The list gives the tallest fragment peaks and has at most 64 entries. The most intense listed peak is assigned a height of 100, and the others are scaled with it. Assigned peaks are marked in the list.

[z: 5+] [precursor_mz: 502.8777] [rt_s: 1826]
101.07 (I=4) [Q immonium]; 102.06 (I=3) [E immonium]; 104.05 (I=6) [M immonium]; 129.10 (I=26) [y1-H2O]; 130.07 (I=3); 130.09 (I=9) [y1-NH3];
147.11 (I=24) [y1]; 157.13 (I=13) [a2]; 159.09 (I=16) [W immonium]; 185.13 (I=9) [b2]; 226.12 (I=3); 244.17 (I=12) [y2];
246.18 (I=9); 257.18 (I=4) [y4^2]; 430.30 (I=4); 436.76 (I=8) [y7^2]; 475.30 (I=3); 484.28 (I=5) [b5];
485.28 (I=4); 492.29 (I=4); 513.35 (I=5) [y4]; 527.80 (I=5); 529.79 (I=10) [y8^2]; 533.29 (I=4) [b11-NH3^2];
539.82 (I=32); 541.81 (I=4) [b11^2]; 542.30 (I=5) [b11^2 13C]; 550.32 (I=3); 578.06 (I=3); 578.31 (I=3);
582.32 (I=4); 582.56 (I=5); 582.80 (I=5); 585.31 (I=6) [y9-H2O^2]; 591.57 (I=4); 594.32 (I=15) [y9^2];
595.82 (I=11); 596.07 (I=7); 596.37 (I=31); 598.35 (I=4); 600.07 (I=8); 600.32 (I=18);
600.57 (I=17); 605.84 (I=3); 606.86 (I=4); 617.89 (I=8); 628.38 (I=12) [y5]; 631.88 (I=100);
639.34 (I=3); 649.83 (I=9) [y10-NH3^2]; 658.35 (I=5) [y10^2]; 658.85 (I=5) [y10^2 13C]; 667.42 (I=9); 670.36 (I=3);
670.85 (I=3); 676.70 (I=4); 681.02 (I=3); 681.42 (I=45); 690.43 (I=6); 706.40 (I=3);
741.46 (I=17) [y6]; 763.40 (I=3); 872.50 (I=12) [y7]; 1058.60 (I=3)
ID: LAGNKIGKEGNLQEWMIDRIPK
Estimated confidence: confident, 99%
Modifications: none | Molecular formula: C111H184N32O32S | Mass error: +1.8 ppm | Bonds covered: 12 of 21 | Source protein: Glycosyl hydrolase (Amuc_1120, B2UR61) | Precursor neutral mass: 2509.352 Da

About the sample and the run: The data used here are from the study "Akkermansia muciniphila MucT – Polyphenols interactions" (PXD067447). In terms of species, the sample is from Akkermansia muciniphila ATCC BAA-835. Protein cleavage by trypsin. Fragment spectra were generated by HCD and measured on Orbitrap Exploris 480.